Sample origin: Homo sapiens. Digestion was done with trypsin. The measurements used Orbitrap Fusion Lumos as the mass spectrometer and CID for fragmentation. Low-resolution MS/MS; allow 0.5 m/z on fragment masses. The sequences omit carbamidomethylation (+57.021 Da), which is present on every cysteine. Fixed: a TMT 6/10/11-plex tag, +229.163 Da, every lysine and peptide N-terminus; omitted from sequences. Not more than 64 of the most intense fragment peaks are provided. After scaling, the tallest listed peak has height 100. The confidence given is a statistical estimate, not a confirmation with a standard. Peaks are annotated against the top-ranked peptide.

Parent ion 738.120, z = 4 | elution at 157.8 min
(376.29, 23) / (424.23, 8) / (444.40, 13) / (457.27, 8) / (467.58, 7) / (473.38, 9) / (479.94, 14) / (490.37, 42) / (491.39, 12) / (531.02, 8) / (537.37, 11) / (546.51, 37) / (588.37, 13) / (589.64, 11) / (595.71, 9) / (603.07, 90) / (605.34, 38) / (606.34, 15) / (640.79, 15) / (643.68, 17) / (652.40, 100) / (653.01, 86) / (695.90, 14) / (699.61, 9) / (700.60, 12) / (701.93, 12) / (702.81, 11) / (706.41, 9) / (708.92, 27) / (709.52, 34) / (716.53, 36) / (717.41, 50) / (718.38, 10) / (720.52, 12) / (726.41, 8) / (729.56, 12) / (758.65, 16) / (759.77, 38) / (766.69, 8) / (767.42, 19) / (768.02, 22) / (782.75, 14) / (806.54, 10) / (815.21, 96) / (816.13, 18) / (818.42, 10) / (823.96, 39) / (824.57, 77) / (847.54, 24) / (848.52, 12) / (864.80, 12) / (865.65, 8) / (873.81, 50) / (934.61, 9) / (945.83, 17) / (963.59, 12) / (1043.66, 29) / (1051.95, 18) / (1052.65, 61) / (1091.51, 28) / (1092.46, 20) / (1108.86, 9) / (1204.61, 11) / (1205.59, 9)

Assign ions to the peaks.
376.29 = y1 +K, 490.37 = y2 +N, 605.34 = y3 +D, 847.54 = y5 +IE, 531.02 = y7++ +NV, 708.92 = y10++ +INE, 759.77 = y11++ +T, 873.81 = y13++ +VE, 717.41 = b4, 818.42 = b5 +T, 1091.51 = b8 +SAD, 1204.61 = b9 +L, 767.42 = b12++ +VET, 945.83 = b15++ +INE, 1051.95 = b17++ +NV, 473.38 = b2 or y2-NH3, 588.37 = b3 or y3-NH3, 652.40 = y9++ or b10++, 815.21 = b13-H2O++ or y12-H2O++, 823.96 = y12++ or b13++, 491.39 = y2 M+1, 606.34 = y3 M+1, 718.38 = b4 M+1, 848.52 = y5 M+1, 1092.46 = b8 M+1, 1205.59 = b9 M+1

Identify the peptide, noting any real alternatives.
NEDETSADLVETINENVIEDNK (almost certain, 99%)

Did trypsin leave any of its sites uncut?
No missed sites.

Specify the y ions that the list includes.
y1, y2, y3, y5, y7, y10, y11 and y13.